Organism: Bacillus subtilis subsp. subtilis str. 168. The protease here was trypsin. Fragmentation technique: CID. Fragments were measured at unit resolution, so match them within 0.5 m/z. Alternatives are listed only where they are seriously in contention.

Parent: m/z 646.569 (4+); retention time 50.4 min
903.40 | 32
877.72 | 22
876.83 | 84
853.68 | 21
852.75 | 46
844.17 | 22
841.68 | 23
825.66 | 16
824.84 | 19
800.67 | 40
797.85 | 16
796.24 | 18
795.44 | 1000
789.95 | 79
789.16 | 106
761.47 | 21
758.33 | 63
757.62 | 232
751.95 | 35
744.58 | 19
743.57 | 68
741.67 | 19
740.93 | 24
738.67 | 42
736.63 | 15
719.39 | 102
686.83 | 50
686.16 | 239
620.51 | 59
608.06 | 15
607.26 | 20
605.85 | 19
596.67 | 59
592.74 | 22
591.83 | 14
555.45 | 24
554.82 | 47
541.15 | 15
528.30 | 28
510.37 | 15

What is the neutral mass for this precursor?
2582.247 Da, found by subtracting 1.00728 from the m/z and multiplying the difference by 4.

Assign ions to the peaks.
795.44 y6, 743.57 y12++, 719.39 y18+++, 757.62 y19+++, 528.30 b5, 789.16 y20-H2O+++, 686.16 y11++ or y17+++, 796.24 y6 iso1

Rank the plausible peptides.
SILDVIKQSNDMMPESYKELSR [0.99]

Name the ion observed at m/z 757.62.
It is y19+++ at m/z 757.62: the last 19 residues (DVIKQSNDMMPESYKELSR), charge 3+.